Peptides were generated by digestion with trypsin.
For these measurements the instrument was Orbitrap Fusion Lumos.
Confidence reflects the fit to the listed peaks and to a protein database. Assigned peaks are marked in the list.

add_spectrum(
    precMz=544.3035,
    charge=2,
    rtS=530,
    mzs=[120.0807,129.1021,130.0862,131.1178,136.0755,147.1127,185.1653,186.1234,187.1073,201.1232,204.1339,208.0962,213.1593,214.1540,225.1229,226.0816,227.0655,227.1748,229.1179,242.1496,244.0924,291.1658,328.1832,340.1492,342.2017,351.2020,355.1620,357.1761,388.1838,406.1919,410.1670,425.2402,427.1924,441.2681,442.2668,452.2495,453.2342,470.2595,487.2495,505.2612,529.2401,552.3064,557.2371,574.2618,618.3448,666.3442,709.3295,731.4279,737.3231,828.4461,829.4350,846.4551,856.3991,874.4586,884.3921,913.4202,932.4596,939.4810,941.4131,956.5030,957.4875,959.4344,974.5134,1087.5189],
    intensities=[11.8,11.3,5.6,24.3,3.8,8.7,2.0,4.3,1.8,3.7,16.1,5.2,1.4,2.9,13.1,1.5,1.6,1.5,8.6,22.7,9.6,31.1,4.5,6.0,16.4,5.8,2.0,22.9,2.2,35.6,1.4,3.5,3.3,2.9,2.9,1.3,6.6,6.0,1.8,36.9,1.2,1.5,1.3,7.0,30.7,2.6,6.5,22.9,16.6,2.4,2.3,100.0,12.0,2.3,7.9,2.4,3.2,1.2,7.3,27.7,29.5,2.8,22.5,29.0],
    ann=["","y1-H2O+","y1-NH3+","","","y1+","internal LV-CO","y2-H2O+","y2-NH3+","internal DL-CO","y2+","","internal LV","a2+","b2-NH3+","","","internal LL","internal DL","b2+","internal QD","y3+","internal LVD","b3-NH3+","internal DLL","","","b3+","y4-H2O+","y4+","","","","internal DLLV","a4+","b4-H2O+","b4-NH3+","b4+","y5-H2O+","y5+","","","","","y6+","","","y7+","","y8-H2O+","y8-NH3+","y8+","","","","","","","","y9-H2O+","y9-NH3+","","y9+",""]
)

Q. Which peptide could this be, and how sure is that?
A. IQDLLVDSGK - 0.99

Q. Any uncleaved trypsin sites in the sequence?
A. Zero missed sites.